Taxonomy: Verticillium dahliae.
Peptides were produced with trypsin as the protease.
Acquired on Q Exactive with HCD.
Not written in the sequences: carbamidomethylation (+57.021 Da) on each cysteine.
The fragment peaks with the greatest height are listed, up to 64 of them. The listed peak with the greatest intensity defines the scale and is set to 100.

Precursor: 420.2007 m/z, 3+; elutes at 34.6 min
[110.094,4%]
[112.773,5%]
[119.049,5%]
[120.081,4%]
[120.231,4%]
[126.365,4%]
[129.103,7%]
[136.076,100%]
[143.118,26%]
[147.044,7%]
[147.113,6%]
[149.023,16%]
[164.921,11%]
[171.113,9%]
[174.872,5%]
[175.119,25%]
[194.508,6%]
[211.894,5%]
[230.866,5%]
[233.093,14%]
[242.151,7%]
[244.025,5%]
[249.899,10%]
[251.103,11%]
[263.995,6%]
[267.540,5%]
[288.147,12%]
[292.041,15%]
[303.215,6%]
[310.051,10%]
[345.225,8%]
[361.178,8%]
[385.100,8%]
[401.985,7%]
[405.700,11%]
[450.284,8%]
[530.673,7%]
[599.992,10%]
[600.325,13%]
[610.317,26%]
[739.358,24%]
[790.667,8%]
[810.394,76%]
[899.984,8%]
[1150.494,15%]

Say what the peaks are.
y1 +R at 175.119, y2 +K at 303.215, y3 +F at 450.284, y4 +C at 610.317, y5 +E at 739.358, y6 +A at 810.394, y6(2+) at 405.700, y5-H2O(2+) at 361.178, a2 at 251.103, internal GI-CO at 143.118, internal GI at 171.113, internal GIA at 242.151, imm. F at 120.081, imm. Y at 136.076

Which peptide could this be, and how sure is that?
YDGIAECFKR (99%)

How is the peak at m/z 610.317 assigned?
Ion: y4. m/z: 610.317. Corresponds to the last 4 residues (CFKR), charge 1+.

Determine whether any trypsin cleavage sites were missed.
Number missed: 1, directly after K9.

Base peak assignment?
At m/z 136.076: imm. Y, corresponding to the immonium ion of tyrosine.